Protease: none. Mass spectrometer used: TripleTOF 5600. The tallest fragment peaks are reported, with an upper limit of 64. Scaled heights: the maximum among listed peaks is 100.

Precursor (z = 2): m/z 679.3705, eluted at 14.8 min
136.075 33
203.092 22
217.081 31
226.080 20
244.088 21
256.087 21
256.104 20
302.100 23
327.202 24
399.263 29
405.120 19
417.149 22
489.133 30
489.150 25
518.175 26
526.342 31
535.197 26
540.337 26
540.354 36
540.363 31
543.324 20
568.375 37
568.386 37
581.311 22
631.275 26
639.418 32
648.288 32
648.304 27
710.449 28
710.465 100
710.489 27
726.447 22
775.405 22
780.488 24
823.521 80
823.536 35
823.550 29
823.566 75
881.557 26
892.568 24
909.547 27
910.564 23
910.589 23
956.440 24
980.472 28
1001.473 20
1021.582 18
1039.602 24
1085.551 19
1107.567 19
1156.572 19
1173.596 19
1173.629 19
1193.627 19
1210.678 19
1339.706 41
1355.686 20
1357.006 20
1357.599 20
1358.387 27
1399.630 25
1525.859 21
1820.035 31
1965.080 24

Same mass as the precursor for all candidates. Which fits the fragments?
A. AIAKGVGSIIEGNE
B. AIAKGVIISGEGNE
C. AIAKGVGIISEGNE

AIAKGVGIISEGNE, listed as C. The number of matched b and y ions is 6 for A, 5 for B and 9 for C.

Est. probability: 99%
Ions assigned:
244.088: y(2)-H2O
302.100: y(3)-NH3
327.202: int GVGI
518.175: y(5)-NH3
535.197: y(5)
540.354: b(6)
648.288: y(6)
710.449: b(8)
823.536: b(9)
892.568: b(10)-H2O
910.564: b(10)
956.440: y(10)-H2O
1021.582: b(11)-H2O
1039.602: b(11)
1085.551: y(11)-NH3
1156.572: y(12)-NH3
1173.596: y(12)
1193.627: b(13)-NH3
1210.678: b(13)